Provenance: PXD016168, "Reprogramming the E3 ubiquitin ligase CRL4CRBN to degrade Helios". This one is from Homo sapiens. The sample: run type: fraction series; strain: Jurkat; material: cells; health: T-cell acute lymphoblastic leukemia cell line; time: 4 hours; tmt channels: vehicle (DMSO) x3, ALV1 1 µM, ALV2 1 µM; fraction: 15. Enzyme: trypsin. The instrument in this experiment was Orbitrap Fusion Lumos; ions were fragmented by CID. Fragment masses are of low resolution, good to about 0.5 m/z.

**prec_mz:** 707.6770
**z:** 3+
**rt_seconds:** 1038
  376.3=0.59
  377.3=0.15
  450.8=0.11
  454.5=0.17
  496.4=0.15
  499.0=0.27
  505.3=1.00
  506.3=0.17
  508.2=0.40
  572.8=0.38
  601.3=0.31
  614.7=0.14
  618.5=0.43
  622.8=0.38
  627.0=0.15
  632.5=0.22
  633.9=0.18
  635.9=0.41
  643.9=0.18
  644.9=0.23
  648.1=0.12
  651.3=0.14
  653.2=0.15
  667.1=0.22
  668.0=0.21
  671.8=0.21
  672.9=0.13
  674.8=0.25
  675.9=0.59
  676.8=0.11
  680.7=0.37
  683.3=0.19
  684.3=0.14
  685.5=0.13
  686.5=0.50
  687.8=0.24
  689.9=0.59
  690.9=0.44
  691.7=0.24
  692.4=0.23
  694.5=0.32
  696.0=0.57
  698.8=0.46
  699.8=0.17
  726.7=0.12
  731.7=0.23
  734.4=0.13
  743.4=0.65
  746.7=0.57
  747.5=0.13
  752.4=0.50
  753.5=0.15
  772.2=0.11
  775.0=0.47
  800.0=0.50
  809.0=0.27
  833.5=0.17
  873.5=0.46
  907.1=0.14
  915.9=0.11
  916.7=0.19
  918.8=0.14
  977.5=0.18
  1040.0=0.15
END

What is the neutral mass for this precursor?
Multiplying (m/z − 1.00728) by 3 gives a neutral mass of 2120.009 Da.

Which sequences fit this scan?
[TMT6plex]-EHQEM[Oxidation]DEGSQSLEK[TMT6plex] (prob. 99%)

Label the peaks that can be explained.
376.3 = y1, 377.3 = y1 iso1, 450.8 = b5²⁺, 496.4 = b2, 505.3 = y2, 506.3 = y2 iso1, 508.2 = b6²⁺, 572.8 = b7²⁺, 601.3 = b8²⁺, 618.5 = y3, 644.9 = b9²⁺, 752.4 = b11²⁺, 809.0 = b12²⁺, 833.5 = y5, 873.5 = b13²⁺, 977.5 = y7